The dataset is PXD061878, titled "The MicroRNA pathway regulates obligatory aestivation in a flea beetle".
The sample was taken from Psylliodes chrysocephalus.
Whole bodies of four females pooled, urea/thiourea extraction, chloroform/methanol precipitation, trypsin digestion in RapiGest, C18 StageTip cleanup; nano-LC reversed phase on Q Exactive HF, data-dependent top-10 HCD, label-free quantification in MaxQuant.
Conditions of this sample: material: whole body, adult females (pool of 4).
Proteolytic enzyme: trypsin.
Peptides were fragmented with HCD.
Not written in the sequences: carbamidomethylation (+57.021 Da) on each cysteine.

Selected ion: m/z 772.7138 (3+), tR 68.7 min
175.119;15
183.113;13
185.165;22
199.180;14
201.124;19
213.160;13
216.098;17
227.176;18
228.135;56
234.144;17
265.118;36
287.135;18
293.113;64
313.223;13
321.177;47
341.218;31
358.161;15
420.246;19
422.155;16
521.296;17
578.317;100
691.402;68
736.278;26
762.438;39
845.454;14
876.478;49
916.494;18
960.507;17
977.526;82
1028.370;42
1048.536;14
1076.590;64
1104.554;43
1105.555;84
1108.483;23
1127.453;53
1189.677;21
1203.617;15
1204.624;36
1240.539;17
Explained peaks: 234.14 = y2; 321.18 = y3; 420.25 = y4; 521.30 = y5; 578.32 = y6; 691.40 = y7; 762.44 = y8; 876.48 = y9; 977.53 = y10; 1076.59 = y11; 1189.68 = y12; 293.11 = b2; 422.16 = b3; 736.28 = b6; 1127.45 = b9; 1240.54 = b10; 960.51 = y10-NH3; 265.12 = a2; 183.11 = internal VT-H2O; 185.17 = internal VI-CO; 201.12 = internal VT; 213.16 = internal VI; 216.10 = internal TN; 287.14 = internal TNA
Candidates, best first: {"YEEQGEYEVIVTNALGTVSSK": "99%"}
PTMs: none
Chemical formula: C101H158N24O38
Precursor mass error: +1.2 ppm
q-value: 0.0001
Species: Psylliodes chrysocephalus